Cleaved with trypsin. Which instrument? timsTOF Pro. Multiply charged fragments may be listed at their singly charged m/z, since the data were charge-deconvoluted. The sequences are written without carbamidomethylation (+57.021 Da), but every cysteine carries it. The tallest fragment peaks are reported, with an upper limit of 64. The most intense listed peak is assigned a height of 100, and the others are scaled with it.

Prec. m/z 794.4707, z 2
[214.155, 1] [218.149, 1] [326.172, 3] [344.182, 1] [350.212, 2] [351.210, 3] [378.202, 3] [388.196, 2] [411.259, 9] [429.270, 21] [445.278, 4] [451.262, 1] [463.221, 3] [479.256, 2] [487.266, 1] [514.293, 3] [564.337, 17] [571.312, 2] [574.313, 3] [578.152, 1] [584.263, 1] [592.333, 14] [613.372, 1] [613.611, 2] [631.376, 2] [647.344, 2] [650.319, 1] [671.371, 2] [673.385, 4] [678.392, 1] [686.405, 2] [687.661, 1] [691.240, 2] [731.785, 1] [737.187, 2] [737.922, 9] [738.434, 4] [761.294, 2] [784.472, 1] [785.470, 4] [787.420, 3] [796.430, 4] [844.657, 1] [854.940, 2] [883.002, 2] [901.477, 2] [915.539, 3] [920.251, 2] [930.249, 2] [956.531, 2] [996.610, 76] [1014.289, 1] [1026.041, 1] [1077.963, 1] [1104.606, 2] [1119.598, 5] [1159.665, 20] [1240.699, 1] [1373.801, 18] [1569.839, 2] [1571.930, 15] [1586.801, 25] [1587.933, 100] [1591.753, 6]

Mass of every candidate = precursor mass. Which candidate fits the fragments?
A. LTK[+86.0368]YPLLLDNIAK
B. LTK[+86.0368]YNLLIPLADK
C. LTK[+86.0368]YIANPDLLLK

A, namely LTK[+86.0368]YPLLLDNIAK. The b and y ions that match come to 10 for A, 6 for B and 6 for C.

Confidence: high
Labelled peaks: 218.149 is y2 | 378.202 is internal-K[+86.0368]Y | 411.259 is b3-H2O | 429.270 is b3 | 445.278 is y4 | 564.337 is a4 | 574.313 is b4-H2O | 592.333 is b4 | 671.371 is b5-H2O | 673.385 is y6 | 678.392 is y11-H2O²⁺ | 737.922 is y12²⁺ | 785.470 is precursor-H2O²⁺ | 915.539 is b7 | 996.610 is y9 | 1159.665 is y10 | 1373.801 is y11 | 1587.933 is precursor